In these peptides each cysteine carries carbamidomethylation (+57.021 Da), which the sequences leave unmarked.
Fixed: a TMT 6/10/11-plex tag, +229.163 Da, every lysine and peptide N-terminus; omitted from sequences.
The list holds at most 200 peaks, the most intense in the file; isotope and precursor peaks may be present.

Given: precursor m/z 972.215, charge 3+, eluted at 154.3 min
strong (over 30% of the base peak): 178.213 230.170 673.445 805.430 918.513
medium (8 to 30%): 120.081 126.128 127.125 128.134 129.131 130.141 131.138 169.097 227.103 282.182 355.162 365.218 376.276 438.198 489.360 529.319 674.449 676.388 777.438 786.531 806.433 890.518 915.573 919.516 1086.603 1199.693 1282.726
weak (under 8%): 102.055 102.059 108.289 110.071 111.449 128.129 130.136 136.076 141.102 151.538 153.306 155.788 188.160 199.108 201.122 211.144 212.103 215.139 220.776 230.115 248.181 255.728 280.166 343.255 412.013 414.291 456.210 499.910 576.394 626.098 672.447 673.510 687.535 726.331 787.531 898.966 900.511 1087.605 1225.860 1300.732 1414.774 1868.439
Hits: {"IADFELPAITMPEQTIEIPSIK": "almost certain"}
Modified residues: only the fixed ones | Matched intensity: 84% | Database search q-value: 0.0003 | Protein: Vitellogenin domain-containing protein (APOB, A0ABI7X5H2) | Position in protein: 3717-3738 | Taxon: Felis catus | Observed mass: 2913.623 Da
Fragment ions: y1 376.276, y2 489.360, y3 576.394, y4 673.445, y5 786.531, y6 915.573, b1 343.255, b2 414.291, b3 529.319, b4 676.388, b5 805.430, b6 918.513, b8 1086.603, b9 1199.693, b10 1300.732, b6-H2O 900.511, b10-H2O 1282.726, a5 777.438, a6 890.518, int. PA-CO 141.102, int. PA 169.097, int. PE-CO 199.108, int. SI 201.122, int. LP 211.144, int. QT-H2O 212.103, int. IT 215.139, int. PE 227.103, int. QT 230.115, int. LPA 282.182, int. PEQ 355.162, int. PEQT 456.210, Imm-E 102.055, Imm-F 120.081, whole tag 230.170, reporter ion 126.128, reporter ion 127.125, reporter ion 128.129, reporter ion 128.134, reporter ion 129.131, reporter ion 130.136, reporter ion 130.141, reporter ion 131.138, y4 13C 674.449, y5 13C 787.531, b5 13C 806.433, b6 13C 919.516, b8 13C 1087.605

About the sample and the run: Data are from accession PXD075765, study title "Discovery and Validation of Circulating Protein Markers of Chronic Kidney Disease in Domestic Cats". The biological source of the sample is Felis catus. The proteins underwent trypsin digestion. Spectra were acquired on Orbitrap Fusion Lumos.